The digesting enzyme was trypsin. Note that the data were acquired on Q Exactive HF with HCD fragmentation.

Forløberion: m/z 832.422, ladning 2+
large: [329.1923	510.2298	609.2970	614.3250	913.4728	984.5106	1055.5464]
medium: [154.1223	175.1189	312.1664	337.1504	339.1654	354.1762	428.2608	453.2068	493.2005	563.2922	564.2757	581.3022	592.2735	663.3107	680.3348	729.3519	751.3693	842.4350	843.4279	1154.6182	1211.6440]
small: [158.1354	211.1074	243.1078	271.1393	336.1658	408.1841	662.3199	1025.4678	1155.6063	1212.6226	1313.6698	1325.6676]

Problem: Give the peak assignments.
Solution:
175.1189	y1+
329.1923	y3+
428.2608	y4+
614.3250	y6+
729.3519	y7+
842.4350	y8+
913.4728	y9+
984.5106	y10+
1055.5464	y11+
1154.6182	y12+
1211.6440	y13+
1325.6676	y14+
211.1074	b2+
339.1654	b3+
453.2068	b4+
510.2298	b5+
609.2970	b6+
680.3348	b7+
751.3693	b8+
312.1664	y3-NH3+
493.2005	b5-NH3+
592.2735	b6-NH3+
662.3199	b7-H2O+
663.3107	b7-NH3+
581.3022	a6+
243.1078	int QN
271.1393	int NGV

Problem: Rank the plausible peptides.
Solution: (pyro)-QVQNGVAAALDGEVPGR
Conf.: confident, 99%

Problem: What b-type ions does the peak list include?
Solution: b2, b3, b4, b5, b6, b7 and b8.

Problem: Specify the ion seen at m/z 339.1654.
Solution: m/z 339.1654 is assigned as b3+, that is, the first 3 residues (QVQ), charge 1+.

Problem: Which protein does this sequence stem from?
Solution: Lipid-binding serum glycoprotein C-terminal domain-containing protein (CHLRE_06g278122v5, A0A2K3DNW6), residues 235 to 251.

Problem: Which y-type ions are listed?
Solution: y1, y3, y4, y6, y7, y8, y9, y10, y11, y12, y13 and y14.